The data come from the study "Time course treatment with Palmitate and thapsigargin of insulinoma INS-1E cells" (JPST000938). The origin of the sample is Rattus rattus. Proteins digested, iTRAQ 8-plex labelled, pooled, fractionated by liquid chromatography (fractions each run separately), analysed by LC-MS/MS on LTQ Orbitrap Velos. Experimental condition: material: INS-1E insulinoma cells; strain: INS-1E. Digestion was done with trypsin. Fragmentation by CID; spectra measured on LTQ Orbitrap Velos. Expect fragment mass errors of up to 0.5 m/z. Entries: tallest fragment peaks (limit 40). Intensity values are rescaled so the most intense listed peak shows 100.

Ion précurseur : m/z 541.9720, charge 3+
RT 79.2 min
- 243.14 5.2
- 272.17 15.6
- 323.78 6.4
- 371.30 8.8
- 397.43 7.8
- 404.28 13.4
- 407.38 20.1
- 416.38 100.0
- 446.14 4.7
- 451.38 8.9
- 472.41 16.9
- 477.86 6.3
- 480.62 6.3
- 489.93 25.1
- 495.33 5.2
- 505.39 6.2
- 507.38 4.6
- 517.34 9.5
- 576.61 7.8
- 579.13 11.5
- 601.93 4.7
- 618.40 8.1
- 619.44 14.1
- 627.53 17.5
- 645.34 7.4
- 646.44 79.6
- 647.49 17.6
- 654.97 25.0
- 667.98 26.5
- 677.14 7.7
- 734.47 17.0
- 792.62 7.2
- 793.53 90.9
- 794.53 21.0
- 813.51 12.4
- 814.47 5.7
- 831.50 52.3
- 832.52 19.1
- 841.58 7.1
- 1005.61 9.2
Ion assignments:
272.17  y2
371.30  y3
472.41  y4
619.44  y5
734.47  y6
831.50  y7
416.38  y7^2
489.93  y8^2
404.28  b1
517.34  b2
646.44  b3
323.78  b3^2
793.53  b4
1005.61  b6
627.53  b8^2
677.14  b9^2
813.51  y7-H2O
407.38  y7-H2O^2
601.93  y10-H2O^2
667.98  b9-H2O^2
618.40  b8-H2O^2 or a3
647.49  b3 13C
794.53  b4 13C
832.52  y7 13C
Hits:
* [+304.2054]-VLEFPDFTVPR (almost certain)
Mods: an iTRAQ 8-plex tag on the N-terminus
Formula: C70[13C]7H118N17[15N]O20
Calculated mass: 1622.8975 Da
Mass error: -2.0 ppm
Matched intensity: 83%
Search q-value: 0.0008
Order taken from the database: P10-R11